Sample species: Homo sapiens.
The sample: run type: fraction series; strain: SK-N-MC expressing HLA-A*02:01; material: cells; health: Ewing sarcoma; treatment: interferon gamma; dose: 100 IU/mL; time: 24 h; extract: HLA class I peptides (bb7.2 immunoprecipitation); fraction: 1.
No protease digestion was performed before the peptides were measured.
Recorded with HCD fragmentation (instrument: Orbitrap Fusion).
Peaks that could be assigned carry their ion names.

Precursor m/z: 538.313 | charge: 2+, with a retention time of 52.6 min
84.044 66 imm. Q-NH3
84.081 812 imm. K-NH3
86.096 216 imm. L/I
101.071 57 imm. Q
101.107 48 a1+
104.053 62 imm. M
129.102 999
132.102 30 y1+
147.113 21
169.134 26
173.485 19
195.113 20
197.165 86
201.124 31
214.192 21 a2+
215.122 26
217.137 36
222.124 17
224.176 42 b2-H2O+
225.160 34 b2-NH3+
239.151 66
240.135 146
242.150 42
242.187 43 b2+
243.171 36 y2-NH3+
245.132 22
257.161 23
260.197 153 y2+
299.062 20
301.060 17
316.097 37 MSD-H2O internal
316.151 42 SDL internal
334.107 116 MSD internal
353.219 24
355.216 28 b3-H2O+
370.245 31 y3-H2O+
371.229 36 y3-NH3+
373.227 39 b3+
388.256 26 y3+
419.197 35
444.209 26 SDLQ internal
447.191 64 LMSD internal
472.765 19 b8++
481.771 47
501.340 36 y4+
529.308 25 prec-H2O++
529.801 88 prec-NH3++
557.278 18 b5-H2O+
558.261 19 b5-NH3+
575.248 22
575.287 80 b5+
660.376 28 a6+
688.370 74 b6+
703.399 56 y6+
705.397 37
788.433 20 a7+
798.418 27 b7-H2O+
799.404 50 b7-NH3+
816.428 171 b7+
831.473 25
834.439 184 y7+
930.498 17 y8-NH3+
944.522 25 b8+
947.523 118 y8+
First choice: KLMSDLQKL - 0.99
Calculated monoisotopic mass: 1074.6107 Da
Backbone bonds with an ion: 7 of 8
Residues the ladder does not order: S4-D5